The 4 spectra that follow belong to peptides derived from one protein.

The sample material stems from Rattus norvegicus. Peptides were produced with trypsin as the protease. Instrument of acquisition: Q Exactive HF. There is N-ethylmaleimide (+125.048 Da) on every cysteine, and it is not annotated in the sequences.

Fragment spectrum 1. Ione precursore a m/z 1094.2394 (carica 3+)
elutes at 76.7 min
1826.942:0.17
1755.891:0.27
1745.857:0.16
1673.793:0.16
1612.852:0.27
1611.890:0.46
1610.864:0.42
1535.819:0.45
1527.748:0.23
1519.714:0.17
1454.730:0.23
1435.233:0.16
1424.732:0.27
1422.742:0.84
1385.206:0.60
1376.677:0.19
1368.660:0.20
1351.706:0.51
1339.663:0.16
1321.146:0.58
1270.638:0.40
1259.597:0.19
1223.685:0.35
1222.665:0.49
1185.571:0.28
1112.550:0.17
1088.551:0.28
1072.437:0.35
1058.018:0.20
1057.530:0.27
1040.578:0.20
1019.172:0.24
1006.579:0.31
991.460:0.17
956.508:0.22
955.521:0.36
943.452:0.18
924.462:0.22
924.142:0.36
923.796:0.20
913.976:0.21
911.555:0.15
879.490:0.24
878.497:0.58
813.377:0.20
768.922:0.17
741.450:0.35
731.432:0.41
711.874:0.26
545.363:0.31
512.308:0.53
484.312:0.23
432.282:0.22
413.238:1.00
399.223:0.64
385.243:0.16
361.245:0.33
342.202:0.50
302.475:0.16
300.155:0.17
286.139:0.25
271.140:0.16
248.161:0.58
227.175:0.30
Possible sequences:
  IIDAVKTGLEQGNDAGYLAESEKFGELALTK (99%)
Fragment assignments: 413.238 (b4), 1422.742 (y13), 399.223 (int. IDAV), 1385.206 (y26^2), 878.497 (y8), 248.161 (y2), 1321.146 (y25^2), 512.308 (b5), 1351.706 (y12), 342.202 (b3), 1222.665 (y11), 1535.819 (y14), 731.432 (y7), 1270.638 (y24^2), 741.450 (b7), 361.245 (y3), 1006.579 (y9), 545.363 (y5), 227.175 (b2), 1185.571 (y22^2), 1088.551 (parent-17^3), 1755.891 (y16), 711.874 (y13^2), 286.139 (int. DAV), 1527.748 (y29^2), 1454.730 (b14), 484.312 (a5), 956.508 (b19-18^2), 432.282 (y4), 913.976 (y17^2), 1040.578 (b10), 1368.660 (b26^2), 1376.677 (y26-17^2), 300.155 (int. IDA), 1826.942 (y17), 1112.550 (y21-17^2), 385.243 (a4), 1745.857 (b17), 911.555 (b9)

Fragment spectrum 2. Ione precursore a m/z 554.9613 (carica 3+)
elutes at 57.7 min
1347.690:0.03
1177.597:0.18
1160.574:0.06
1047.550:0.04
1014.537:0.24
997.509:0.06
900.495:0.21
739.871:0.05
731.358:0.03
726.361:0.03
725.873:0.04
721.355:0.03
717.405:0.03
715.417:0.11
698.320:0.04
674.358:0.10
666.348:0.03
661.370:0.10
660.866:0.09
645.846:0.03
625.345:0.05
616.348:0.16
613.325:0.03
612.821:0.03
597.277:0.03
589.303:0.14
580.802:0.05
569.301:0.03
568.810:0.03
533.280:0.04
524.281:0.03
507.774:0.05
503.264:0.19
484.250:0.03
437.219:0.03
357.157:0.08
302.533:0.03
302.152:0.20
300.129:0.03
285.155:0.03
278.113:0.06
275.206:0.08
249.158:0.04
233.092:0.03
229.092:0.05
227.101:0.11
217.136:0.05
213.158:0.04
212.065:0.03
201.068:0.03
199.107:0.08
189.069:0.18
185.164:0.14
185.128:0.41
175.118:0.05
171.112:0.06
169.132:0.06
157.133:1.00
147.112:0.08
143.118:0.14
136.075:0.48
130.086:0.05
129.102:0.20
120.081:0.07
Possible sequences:
  ALMGLYNGQVLCKK (99%)
Fragment assignments: 157.133 (a2), 136.075 (imm Y), 185.128 (b2), 1014.537 (y8), 900.495 (y7), 302.152 (int. LMG), 129.102 (y1-18), 503.264 (y3), 1177.597 (y9), 189.069 (int. MG), 616.348 (y4), 185.164 (int. VL-28), 143.118 (int. GL-28), 589.303 (y9^2), 715.417 (y5), 674.358 (y11^2), 357.157 (int. CK), 147.112 (y1), 275.206 (y2), 997.509 (y8-17), 171.112 (int. GL), 278.113 (int. YN), 1160.574 (y9-17), 507.774 (y8^2), 130.086 (y1-17), 739.871 (y12^2), 213.158 (int. VL), 300.129 (int. NGQ), 645.846 (y10^2), 285.155 (int. GQV), 731.358 (y12-17^2)

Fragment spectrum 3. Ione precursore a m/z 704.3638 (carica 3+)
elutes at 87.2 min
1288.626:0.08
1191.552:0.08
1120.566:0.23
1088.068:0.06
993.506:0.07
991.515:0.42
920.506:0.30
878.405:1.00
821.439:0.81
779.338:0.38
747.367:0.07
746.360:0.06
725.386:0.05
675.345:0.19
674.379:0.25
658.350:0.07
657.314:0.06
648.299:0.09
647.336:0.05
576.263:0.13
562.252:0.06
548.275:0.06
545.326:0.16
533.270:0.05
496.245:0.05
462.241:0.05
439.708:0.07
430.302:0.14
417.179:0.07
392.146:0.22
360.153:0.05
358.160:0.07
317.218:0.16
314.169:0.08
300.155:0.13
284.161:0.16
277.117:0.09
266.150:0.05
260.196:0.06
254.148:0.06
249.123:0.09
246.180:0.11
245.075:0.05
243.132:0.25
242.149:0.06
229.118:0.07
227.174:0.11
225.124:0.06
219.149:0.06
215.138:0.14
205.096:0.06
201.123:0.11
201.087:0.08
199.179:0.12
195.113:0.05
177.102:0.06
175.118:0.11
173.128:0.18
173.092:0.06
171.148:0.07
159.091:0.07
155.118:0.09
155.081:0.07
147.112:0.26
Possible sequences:
  GFEKADMVIEAVFEDLAVK (99%)
Fragment assignments: 878.405 (b8), 821.439 (y7), 779.338 (b7), 920.506 (y8), 147.112 (y1), 243.132 (int. IE), 674.379 (y6), 392.146 (int. FED), 545.326 (y5), 317.218 (y3), 215.138 (int. IE-28), 430.302 (y4), 300.155 (int. EAV), 201.123 (int. DL-28), 246.180 (y2), 249.123 (int. FE-28), 277.117 (int. FE), 648.299 (b6), 201.087 (int. EA), 314.169 (int. IEA), 439.708 (b8^2), 358.160 (int. EDL), 229.118 (int. DL), 417.179 (int. ADMV), 177.102 (a2), 173.092 (int. EA-28), 205.096 (b2), 225.124 (int. IE-18), 496.245 (b9^2), 533.270 (b5), 245.075 (int. ED)

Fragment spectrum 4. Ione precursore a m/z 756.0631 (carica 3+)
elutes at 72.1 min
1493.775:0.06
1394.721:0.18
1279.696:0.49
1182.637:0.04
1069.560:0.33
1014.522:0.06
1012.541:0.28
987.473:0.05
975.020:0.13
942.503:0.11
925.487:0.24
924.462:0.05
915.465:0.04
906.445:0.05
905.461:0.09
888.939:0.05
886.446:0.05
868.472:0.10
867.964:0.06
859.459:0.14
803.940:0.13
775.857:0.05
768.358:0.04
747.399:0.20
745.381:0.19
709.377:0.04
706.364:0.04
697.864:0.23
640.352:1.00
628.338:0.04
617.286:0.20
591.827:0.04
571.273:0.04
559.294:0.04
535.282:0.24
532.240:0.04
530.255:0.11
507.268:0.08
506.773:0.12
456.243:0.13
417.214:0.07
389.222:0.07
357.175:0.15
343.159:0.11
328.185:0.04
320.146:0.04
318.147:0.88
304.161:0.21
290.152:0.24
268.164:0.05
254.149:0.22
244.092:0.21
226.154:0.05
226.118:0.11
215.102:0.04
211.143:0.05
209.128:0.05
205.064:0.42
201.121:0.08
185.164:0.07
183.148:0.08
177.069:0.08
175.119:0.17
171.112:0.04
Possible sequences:
  M[+15.9949]GLVDQLVDPLGPGIKSPEER (99%)
Fragment assignments: 640.352 (y12^2), 318.147 (b3), 1279.696 (y12), 205.064 (b2), 1069.560 (y10), 1012.541 (y9), 925.487 (y17^2), 290.152 (a3), 535.282 (y10^2), 697.864 (y13^2), 254.149 (b3-64), 244.092 (int. DQ), 304.161 (y2), 617.286 (y5), 747.399 (y14^2), 745.381 (y6), 1394.721 (y13), 175.119 (y1), 357.175 (int. DQL), 859.459 (y16-17^2), 456.243 (int. LVDQ), 803.940 (y15^2), 975.020 (y18^2), 506.773 (y9^2), 343.159 (int. VDQ), 530.255 (y4), 868.472 (y16^2 iso1), 177.069 (a2), 183.148 (int. PL-28), 389.222 (a4), 417.214 (b4), 867.964 (y16^2), 268.164 (int. PLG), 987.473 (b9), 211.143 (int. PL), 171.112 (int. GL), 215.102 (int. VD), 328.185 (int. LVD), 532.240 (b5), 1182.637 (y11), 591.827 (y11^2)

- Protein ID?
  Trifunctional enzyme subunit alpha, mitochondrial (Hadha, Q64428).

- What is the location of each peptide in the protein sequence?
  MGLVDQLVDPLGPGIKSPEER (215-235), IIDAVKTGLEQGNDAGYLAESEKFGELALTK (304-334), ALMGLYNGQVLCKK (338-351), GFEKADMVIEAVFEDLAVK (437-455).

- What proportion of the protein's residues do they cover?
  That is 85 of 763 residues, so 11%.